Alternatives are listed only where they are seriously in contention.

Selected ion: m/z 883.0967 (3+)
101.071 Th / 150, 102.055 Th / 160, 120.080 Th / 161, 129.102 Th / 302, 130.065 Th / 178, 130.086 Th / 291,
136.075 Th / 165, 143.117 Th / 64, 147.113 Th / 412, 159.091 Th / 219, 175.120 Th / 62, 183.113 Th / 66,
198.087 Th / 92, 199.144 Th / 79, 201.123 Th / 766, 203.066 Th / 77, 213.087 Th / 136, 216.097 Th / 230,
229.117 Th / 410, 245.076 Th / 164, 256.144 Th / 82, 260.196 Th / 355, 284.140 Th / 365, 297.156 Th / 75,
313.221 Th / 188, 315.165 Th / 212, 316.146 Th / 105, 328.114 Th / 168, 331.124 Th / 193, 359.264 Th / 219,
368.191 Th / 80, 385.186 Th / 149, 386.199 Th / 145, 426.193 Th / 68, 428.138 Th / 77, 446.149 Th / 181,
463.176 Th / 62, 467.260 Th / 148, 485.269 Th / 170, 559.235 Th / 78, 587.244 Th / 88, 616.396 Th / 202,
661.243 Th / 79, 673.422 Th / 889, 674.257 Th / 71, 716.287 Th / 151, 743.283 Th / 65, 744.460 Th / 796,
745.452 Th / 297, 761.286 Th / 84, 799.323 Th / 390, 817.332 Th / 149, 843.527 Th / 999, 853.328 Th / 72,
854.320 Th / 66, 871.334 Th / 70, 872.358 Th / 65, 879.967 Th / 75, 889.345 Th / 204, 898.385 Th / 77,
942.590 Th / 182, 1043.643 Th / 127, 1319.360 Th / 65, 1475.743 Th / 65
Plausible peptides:
1. N[Deamidated]LSQDDSQPWTSDETVVAGGTVVLK, 90%
2. NLSQ[Deamidated]DDSQPWTSDETVVAGGTVVLK, 10%
The doubt is over which residue is modified.
Chemical formula: C113H179N29O44
Precursor mass error: +0.8 ppm
Intensity explained: 74%
Observed mass: 2646.268 Da
Order not fixed by the main ion series: N1-L2, Q4-D5, P9-E14, G20-V22
Interpreted peaks (best match): 843.527 y9, 673.422 y7, 744.460 y8, 201.123 a2, 147.113 y1, 229.117 b2, 284.140 internal PW, 260.196 y2, 129.102 y1-H2O, 130.086 y1-NH3, 216.097 internal SQ, 159.091 immonium W, 359.264 y3, 315.165 internal GGTV, 889.345 b8, 616.396 y6, 331.124 internal SQD, 942.590 y10, 446.149 internal SQDD, 245.076 internal DE, 102.055 immonium E, 716.287 internal PWTSDE, 101.071 immonium Q, 385.186 internal PWT, 1043.643 y11, 316.146 b3, 198.087 internal SQ-H2O, 587.244 internal PWTSD, 761.286 b7, 256.144 internal PW-CO, 199.144 internal VV, 559.235 b5, 203.066 internal DS, 879.967 y17 2+, 674.257 b6, 871.334 b8-H2O, 426.193 b4-H2O, 743.283 b7-H2O

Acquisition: organism=Homo sapiens. Recorded for this sample: run type: fraction series; material: post-mortem brain tissue; clinical group: dementia; fraction: ERLIC fraction 18. Which fragmentation method? HCD.